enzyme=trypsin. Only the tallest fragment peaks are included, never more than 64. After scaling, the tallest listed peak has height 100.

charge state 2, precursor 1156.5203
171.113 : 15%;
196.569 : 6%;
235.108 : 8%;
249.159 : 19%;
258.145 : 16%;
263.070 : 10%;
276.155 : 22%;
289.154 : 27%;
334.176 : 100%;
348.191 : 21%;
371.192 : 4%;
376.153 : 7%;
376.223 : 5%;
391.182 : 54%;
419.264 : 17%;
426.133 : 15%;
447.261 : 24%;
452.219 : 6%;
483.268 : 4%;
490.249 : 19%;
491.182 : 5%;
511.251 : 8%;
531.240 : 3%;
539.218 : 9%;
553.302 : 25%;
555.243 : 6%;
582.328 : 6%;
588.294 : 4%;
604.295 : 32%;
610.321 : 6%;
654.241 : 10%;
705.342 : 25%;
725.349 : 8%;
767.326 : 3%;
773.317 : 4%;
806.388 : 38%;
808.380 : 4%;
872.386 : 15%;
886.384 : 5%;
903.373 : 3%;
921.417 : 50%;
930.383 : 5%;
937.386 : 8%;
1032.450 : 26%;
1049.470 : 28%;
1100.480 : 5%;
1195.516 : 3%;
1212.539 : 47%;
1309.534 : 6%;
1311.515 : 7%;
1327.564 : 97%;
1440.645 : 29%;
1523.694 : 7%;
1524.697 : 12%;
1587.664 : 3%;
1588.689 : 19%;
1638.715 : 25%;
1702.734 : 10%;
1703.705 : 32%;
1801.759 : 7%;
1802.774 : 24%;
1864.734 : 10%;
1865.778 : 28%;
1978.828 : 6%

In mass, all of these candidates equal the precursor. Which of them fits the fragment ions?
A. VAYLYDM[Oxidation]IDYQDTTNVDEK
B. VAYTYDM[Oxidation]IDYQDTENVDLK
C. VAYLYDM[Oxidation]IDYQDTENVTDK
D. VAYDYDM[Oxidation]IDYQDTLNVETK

Option A. The number of matched b and y ions is 20 for A, 3 for B, 18 for C and 3 for D.

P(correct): 99%
Assigned peaks: [(171.113, "b2"), (235.108, "internal AY"), (258.145, "y2-H2O"), (263.070, "internal DM[Oxidation]"), (276.155, "y2"), (334.176, "b3"), (348.191, "internal AYL"), (376.153, "internal DM[Oxidation]I"), (391.182, "y3"), (419.264, "a4"), (426.133, "internal YDM[Oxidation]"), (447.261, "b4"), (490.249, "y4"), (491.182, "internal DM[Oxidation]ID"), (511.251, "internal AYLY"), (539.218, "internal LYDM[Oxidation]"), (555.243, "internal YLYD"), (582.328, "a5"), (604.295, "y5"), (610.321, "b5"), (705.342, "y6"), (725.349, "b6"), (806.388, "y7"), (872.386, "b7"), (921.417, "y8"), (1032.450, "y9-NH3"), (1049.470, "y9"), (1100.480, "b9"), (1195.516, "y10-NH3"), (1212.539, "y10"), (1327.564, "y11"), (1440.645, "y12"), (1523.694, "y13-CH4SO"), (1524.697, "y13-CH4SO M+1"), (1587.664, "y13"), (1638.715, "y14-CH4SO"), (1865.778, "y15")]